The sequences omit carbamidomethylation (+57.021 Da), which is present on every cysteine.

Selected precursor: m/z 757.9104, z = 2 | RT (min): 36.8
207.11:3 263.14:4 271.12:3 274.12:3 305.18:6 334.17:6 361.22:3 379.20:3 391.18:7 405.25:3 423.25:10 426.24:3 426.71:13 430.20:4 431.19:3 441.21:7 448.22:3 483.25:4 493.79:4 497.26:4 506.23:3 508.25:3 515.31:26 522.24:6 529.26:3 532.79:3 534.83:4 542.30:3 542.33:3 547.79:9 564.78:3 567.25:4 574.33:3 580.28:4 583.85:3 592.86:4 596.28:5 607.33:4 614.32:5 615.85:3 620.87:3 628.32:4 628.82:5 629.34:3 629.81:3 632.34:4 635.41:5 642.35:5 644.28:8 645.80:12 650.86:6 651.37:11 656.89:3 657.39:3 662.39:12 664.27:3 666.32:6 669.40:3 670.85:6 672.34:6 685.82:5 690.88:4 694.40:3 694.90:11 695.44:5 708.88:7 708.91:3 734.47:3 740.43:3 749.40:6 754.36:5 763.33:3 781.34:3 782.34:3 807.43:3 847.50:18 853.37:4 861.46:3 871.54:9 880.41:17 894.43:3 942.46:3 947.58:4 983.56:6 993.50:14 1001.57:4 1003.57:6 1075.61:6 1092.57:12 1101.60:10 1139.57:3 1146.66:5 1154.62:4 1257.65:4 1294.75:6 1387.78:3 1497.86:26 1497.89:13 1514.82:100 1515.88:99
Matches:
1. VDAKDDHVIVYLK [secure, 99%]
Modified residues: none | Molecular formula: C69H111N17O21 | Theoretical neutral mass: 1513.8140 Da | Error: -5.1 ppm | Explained intensity: 32% | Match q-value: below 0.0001
Annotation:
423.25	y(3)
635.41	y(5)
734.47	y(6)
871.54	y(7)
493.79	y(8)++
1101.60	y(9)
650.86	y(11)++
529.26	b(5)
644.28	b(6)
781.34	b(7)
391.18	b(7)++
880.41	b(8)
993.50	b(9)
497.26	b(9)++
1092.57	b(10)
628.32	b(11)++
405.25	y(3)-H2O
542.30	y(9)-H2O++
642.35	y(11)-NH3++
763.33	b(7)-H2O
749.40	precursor-NH3++
1514.82	precursor
628.82	b(11)++ 13C
Another precursor seems to contribute: KLQAEVGKFPLTGK, 2+, precursor 758.45. Ions: y(3) 305.18, y(5) 515.31, y(6) 662.39, b(6) 669.40, y(8) 847.50, b(9) 1001.57, y(10) 1075.61

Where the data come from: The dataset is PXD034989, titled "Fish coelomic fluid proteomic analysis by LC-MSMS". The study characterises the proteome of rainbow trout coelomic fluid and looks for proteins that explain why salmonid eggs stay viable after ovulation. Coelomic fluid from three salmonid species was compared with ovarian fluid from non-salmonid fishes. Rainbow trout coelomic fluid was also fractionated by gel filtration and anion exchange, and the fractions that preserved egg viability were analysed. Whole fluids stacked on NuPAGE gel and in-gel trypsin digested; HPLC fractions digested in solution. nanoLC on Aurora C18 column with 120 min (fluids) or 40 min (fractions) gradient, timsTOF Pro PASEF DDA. The proteins underwent trypsin digestion. Instrument used: timsTOF Pro.